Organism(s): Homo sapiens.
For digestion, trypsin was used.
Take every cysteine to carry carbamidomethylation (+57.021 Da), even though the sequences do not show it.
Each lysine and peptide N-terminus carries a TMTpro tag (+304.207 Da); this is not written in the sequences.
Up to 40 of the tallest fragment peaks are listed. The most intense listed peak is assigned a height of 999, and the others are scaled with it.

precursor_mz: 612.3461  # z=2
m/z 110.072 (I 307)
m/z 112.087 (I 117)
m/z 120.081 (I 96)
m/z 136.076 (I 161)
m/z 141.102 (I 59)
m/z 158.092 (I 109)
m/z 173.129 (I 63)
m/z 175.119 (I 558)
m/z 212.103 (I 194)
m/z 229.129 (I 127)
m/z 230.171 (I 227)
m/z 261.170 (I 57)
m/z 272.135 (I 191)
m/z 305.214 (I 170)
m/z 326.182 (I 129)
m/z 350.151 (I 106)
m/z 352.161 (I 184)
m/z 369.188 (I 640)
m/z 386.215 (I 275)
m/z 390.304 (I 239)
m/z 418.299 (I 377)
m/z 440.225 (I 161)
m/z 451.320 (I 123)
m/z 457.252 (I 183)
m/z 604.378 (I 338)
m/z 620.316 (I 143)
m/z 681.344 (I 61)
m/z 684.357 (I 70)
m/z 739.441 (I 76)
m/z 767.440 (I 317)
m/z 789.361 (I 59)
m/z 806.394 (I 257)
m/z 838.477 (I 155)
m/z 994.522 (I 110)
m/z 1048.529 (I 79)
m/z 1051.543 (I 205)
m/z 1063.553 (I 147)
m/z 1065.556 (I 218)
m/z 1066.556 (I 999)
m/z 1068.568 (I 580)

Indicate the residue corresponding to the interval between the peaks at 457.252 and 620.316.
The gap is 163.064, which matches tyrosine (Y), residue mass 163.063.

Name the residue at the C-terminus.
Residue: arginine (R).

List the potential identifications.
LWYAPNR
Confidence: 99%
Close rivals: none close

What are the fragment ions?
immonium R-17 at 112.087; immonium Y at 136.076; y1-17 at 158.092; y1 at 175.119; internal PN at 212.103; y4^2 at 229.129; y2-17 at 272.135; tag ion at 305.214; internal WY at 350.151; y3-17 at 369.188; y3 at 386.215; a1 at 390.304; b1 at 418.299; y4-17 at 440.225; y4 at 457.252; b2 at 604.378; y5 at 620.316; a3 at 739.441; b3 at 767.440; y6-17 at 789.361; y6 at 806.394; b4 at 838.477

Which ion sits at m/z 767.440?
That's b3 at m/z 767.440, in other words the first 3 residues (LWY), charge 1+.

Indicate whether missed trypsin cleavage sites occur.
No, none.